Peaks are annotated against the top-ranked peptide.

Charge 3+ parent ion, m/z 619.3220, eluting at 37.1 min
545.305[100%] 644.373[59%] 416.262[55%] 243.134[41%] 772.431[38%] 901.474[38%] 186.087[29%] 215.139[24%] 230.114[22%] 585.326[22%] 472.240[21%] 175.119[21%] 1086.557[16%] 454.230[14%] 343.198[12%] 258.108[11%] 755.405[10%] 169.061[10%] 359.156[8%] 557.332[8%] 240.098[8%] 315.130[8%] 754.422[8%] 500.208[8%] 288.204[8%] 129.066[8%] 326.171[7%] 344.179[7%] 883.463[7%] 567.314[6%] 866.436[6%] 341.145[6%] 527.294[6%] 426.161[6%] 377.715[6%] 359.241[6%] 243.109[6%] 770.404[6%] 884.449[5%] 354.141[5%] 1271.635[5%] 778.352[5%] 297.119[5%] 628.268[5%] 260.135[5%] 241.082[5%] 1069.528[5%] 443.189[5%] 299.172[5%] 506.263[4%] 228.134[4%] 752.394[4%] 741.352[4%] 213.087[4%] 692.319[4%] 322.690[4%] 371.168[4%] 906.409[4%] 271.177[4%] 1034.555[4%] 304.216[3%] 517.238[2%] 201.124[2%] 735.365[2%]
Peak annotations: {"175.119": "y1 +R", "288.204": "y2 +L", "359.241": "y3 +A", "416.262": "y4 +G", "545.305": "y5 +E", "644.373": "y6 +V", "322.690": "y6^2+", "772.431": "y7 +Q", "901.474": "y8 +E", "1086.557": "y10 +GQ", "1271.635": "y12 +GQ", "243.134": "b2 +LE", "344.179": "b3 +T", "472.240": "b4 +Q", "585.326": "b5 +I", "770.404": "b7 +GQ", "271.177": "y2-17", "527.294": "y5-18", "754.422": "y7-18", "755.405": "y7-17", "377.715": "y7-18^2+", "883.463": "y8-18", "884.449": "y8-17", "506.263": "y9-18^2+", "1069.528": "y10-17", "326.171": "b3-18", "454.230": "b4-18", "567.314": "b5-18", "752.394": "b7-18", "215.139": "a2", "557.332": "a5", "129.066": "int GA", "186.087": "int GQ", "228.134": "int QV", "230.114": "int TQ", "240.098": "int QE-18", "243.109": "int GQG", "258.108": "int QE", "297.119": "int GQE-18", "299.172": "int QIG", "315.130": "int GQE", "341.145": "int ETQ-18", "343.198": "int TQI", "359.156": "int ETQ", "371.168": "int GQGQ", "443.189": "int QGQE"}
Shortlist:
* LETQIGQGQEQVEGALR (confident, 99%)
Modifications: none
Precursor error: +0.3 ppm
Backbone bonds with an ion: 13 of 16
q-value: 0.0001
Protein match: Sll1757 protein (sll1757, P73652)
Location: 142-158
Organism: Synechocystis sp.
Stretches of unproven order: L1-E2, G6-Q7, G8-Q9

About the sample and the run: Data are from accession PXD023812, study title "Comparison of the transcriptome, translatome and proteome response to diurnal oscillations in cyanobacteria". Sample from Synechocystis sp. PCC 6803 substr. GT-I. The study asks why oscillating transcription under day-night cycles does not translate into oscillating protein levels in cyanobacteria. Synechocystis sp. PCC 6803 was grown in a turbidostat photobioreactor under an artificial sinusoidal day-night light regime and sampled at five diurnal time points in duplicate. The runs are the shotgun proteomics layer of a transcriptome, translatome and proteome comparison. The sample: strain: PCC 6803 substrain GT-I; material: cells; medium: BG-11; setting: turbidostat photobioreactor, artificial day-night light regime, 7% CO2. The protease here was trypsin. Measured on Q Exactive HF (HCD).